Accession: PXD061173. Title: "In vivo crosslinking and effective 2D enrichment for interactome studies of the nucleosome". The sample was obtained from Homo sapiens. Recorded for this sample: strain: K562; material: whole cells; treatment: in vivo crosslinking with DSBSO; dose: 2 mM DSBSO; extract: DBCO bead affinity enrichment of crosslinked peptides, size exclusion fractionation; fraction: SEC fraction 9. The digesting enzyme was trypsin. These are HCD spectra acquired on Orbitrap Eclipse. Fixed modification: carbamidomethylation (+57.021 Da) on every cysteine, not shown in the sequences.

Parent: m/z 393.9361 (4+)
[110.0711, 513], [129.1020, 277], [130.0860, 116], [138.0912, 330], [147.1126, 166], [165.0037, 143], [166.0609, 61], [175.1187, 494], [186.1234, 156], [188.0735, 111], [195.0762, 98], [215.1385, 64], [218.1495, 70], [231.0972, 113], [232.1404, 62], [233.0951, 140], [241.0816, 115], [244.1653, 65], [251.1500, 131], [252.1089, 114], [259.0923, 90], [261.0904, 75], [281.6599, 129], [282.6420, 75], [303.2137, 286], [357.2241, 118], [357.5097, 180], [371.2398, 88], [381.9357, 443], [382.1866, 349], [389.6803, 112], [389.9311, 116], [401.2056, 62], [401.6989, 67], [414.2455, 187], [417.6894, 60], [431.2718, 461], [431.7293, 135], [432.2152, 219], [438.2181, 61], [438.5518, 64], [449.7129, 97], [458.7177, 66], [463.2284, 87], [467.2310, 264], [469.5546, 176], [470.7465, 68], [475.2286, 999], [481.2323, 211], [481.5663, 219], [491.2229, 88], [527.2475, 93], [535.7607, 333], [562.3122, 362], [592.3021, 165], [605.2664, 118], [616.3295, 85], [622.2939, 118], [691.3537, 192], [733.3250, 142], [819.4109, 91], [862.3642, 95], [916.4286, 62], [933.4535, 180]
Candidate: MEELHNQEMQKR
Chance of being right: 99%
Modified residues: none
Chemical formula: C63H105N21O22S2
Theoretical neutral mass: 1571.7184 Da
Mass error: -2.0 ppm
Share of listed intensity explained: 52%
Backbone bonds with an ion: 11 of 11
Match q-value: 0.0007
Organism: Homo sapiens
Measured neutral mass: 1571.715 Da
Matched peaks: y1 175.12, y2 303.21, y3 431.27, y4 562.31, y4++ 281.66, y5 691.35, y6 819.41, y7 933.45, y7++ 467.23, y8++ 535.76, y8+++ 357.51, y9++ 592.30, y10+++ 438.22, y11+++ 481.23, b2 261.09, y3-NH3 414.25, y6-H2O++ 401.21, y6-NH3++ 401.70, y7-NH3 916.43, y7-NH3++ 458.72, y8-NH3++ 527.25, a2 233.10, precursor-NH3++++ 389.68, int(EE-CO) 231.10, int(EE-H2O) 241.08, int(LH) 251.15, int(HN) 252.11, int(EE) 259.09, H immonium 110.07, precursor-NH3++++ 13C 389.93, y10+++ 13C 438.55, y11+++ 13C 481.57